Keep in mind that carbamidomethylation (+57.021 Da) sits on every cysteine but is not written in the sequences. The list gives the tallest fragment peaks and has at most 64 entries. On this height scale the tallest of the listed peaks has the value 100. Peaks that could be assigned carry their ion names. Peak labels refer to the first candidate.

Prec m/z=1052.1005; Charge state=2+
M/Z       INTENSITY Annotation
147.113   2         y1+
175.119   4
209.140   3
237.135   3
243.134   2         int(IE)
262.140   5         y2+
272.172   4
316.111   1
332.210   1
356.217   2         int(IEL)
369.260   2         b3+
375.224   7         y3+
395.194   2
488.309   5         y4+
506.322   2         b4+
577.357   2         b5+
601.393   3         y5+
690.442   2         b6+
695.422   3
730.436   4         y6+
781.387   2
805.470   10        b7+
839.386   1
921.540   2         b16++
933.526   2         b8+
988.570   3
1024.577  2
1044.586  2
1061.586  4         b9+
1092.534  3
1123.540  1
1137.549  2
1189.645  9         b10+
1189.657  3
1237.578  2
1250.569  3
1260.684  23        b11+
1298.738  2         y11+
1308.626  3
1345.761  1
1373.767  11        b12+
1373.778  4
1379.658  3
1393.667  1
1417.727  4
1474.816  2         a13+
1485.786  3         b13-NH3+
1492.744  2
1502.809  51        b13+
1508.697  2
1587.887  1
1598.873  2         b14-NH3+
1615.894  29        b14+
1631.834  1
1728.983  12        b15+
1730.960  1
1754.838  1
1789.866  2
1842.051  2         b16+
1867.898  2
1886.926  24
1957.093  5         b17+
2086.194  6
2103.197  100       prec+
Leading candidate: RVLHALDQQQAIELLLDK
Match confidence: 0.99
Chemical formula: C93H159N27O28
Mass error: +0.8 ppm
Matched intensity: 75%
Bond coverage: 15 of 17
Protein: Transcription termination factor Rho (rho, A0ABY3YY75)
Protein positions: 637-654
Taxon: Streptomyces rimosus
Measured neutral mass: 2102.186 Da
Order not shown by the fragments: R1-L3

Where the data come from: The sample was taken from Streptomyces rimosus subsp. rimosus. Enzyme: trypsin. What were the spectra measured on? Q Exactive HF. Multiply charged fragments may be listed at their singly charged m/z, since the data were charge-deconvoluted.